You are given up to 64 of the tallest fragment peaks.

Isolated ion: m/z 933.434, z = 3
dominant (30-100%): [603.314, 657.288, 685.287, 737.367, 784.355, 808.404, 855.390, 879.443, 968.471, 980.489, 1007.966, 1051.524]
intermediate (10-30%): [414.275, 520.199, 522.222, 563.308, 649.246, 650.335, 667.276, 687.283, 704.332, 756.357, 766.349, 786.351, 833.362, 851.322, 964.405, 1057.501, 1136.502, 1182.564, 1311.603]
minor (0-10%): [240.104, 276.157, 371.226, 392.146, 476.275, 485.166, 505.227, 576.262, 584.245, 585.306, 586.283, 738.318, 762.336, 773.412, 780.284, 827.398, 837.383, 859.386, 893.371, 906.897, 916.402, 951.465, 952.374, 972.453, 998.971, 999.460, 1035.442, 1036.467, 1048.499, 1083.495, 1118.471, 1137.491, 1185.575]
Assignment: EKLC[Trioxidation]YVALDFEQEMATAASSSSLEK
ID confidence: high, 85%
Could also be: none
Explained intensity: 76% | Cleavages seen: 18 of 24 | Precursor neutral mass: 2797.280 Da
Fragment ions:
| m/z | ion |
|---|---|
| 784.355 | b6 |
| 685.287 | b5 |
| 808.404 | y8 |
| 879.443 | y9 |
| 980.489 | y10 |
| 737.367 | y7 |
| 1051.524 | y11 |
| 855.390 | b7 |
| 968.471 | b8 |
| 657.288 | a5 |
| 1007.966 | y19++ |
| 1182.564 | y12 |
| 766.349 | b6-H2O |
| 650.335 | y6 |
| 1057.501 | y20++ |
| 522.222 | b4 |
| 667.276 | b5-H2O |
| 756.357 | a6 |
| 1311.603 | y13 |
| 563.308 | y5 |
| 476.275 | y4 |
| 972.453 | y18++ |
| 837.383 | b7-H2O |
| 392.146 | internal-DFE |
| 505.227 | internal-LDFE |
| 827.398 | a7 |
| 1083.495 | b9 |
| 485.166 | internal-C[Trioxidation]YVA |
| 371.226 | b3 |
| 276.157 | y2 |
| 999.460 | y19-NH3++ |
| 1048.499 | y20-H2O++ |
| 998.971 | y19-H2O++ |
| 906.897 | y17-H2O++ |

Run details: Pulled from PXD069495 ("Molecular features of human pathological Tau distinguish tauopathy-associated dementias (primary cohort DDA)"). The sample material stems from Homo sapiens. Sample details: material: cerebral cortex; clinical group: chronic traumatic encephalopathy; extract: sarkosyl-insoluble fraction. Peptides were produced with trypsin as the protease. Spectrometer: timsTOF Pro.